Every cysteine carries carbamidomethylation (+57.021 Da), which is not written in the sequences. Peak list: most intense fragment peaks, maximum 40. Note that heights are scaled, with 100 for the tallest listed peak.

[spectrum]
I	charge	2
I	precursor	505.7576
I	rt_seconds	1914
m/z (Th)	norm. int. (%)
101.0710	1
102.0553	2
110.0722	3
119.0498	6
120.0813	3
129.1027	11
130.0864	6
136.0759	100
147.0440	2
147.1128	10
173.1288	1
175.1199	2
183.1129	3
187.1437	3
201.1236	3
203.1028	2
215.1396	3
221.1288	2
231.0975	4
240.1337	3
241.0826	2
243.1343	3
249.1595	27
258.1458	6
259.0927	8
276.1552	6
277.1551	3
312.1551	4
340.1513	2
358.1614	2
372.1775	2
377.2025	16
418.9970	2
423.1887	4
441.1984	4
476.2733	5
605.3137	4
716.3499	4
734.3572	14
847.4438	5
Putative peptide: YLEEVTEK
Confidence: 99%
Precursor error: +3.8 ppm
Bond coverage: 7 of 7
From protein: Cytidylate kinase (rpsA, A0A0B7GP67)
Residues: 415-422
Fragment annotation: 102.0553 (immonium E), 129.1027 (y1-H2O), 130.0864 (y1-NH3), 136.0759 (immonium Y), 147.1128 (y1), 173.1288 (internal VT-CO), 183.1129 (internal VT-H2O), 201.1236 (internal VT), 203.1028 (internal TE-CO), 215.1396 (internal LE-CO), 231.0975 (internal TE), 241.0826 (internal EE-H2O), 243.1343 (internal LE), 249.1595 (a2), 258.1458 (y2-H2O), 259.0927 (internal EE), 276.1552 (y2), 277.1551 (b2), 340.1513 (internal EEV-H2O), 358.1614 (internal EEV), 372.1775 (internal LEE), 377.2025 (y3), 476.2733 (y4), 605.3137 (y5), 716.3499 (y6-H2O), 734.3572 (y6), 847.4438 (y7)

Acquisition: The sample: material: cell pellet. The proteins were cleaved with trypsin. MS used: Q Exactive.